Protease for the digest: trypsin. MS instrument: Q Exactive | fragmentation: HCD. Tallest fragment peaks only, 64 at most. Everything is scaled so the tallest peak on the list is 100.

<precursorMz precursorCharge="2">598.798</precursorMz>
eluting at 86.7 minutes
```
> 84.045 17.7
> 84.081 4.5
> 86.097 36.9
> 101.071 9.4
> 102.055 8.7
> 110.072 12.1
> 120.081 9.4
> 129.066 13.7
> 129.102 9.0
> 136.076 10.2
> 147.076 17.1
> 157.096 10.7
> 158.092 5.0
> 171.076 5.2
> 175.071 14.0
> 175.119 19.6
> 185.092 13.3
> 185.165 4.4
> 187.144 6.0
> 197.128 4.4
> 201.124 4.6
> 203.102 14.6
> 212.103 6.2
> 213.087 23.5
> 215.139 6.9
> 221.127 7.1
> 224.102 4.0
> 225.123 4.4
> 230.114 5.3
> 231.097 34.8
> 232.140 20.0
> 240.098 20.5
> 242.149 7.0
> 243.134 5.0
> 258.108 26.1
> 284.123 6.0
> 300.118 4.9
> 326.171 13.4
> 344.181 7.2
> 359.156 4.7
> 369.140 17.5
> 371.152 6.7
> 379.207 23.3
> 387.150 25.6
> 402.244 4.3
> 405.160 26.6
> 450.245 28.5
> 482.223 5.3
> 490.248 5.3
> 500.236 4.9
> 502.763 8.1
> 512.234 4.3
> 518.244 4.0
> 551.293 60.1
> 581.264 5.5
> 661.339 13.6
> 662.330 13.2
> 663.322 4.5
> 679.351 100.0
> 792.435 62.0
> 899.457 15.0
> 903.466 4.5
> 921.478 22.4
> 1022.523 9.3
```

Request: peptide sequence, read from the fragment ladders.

The precursor, m/z 598.798 with charge state 2+, has neutral mass 1195.581 Da.

From the C-terminus, the y series, with water plus one proton (19.018) as its origin:
y1 175.119: +156.101 = R
y2 232.140: +57.021 = G
y3 379.207: +147.067 = F
y4 450.245: +71.038 = A
y5 551.293: +101.048 = T
y6 679.351: +128.058 = Q
y7 792.435: +113.084 = L/I
y8 921.478: +129.043 = E
y9 1022.523: +101.045 = T
Last y -> MH+ (whole peptide): 174.07 = perhaps S + S

From a start of one proton (1.007), the b ions read from the N-terminal end:
b2 175.071: +174.064 = perhaps S + S
b4 405.160: +230.089 = a gap (could be E + T, or M + V, in either order)
b5 518.244: +113.084 = L/I

That gives <gap 174.064>TELQTAFGR; these steps do not settle the rest. L is written for L/I.

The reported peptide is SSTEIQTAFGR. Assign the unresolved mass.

174.064 Da is SS, whose residues add up to 174.064.
The whole peptide comes to 1195.583 Da, against 1195.581 measured.

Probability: 0.99
Fragment assignments:
84.045	E-H2O immonium
86.097	L/I immonium
101.071	Q immonium
102.055	E immonium
120.081	F immonium
147.076	a2
158.092	y1-NH3
175.071	b2
175.119	y1
203.102	int TE-CO
212.103	int QT-H2O
213.087	int TE-H2O
215.139	int EI-CO
225.123	int EI-H2O
230.114	int QT
231.097	int TE
232.140	y2
242.149	int IQ
243.134	int EI
258.108	b3-H2O
326.171	int TEI-H2O
344.181	int TEI
379.207	y3
387.150	b4-H2O
405.160	b4
450.245	y4
490.248	a5
500.236	b5-H2O
502.763	y9-H2O++
518.244	b5
551.293	y5
661.339	y6-H2O
662.330	y6-NH3
679.351	y6
792.435	y7
903.466	y8-H2O
921.478	y8
1022.523	y9